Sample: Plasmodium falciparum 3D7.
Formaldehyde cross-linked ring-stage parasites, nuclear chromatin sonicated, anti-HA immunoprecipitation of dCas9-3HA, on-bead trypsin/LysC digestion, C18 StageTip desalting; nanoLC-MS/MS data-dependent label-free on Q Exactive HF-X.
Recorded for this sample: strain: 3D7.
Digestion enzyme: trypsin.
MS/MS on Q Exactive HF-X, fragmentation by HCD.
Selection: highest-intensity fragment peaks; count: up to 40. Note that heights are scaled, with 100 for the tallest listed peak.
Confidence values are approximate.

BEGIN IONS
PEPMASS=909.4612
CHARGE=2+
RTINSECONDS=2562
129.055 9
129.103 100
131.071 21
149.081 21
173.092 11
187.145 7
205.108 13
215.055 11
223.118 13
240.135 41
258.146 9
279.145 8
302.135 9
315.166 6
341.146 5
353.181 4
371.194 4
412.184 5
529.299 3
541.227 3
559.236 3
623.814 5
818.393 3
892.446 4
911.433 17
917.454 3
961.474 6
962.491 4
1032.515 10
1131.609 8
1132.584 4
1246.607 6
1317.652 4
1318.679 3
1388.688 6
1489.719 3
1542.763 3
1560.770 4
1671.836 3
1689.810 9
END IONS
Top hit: not identified
Neutral mass: 1816.908 Da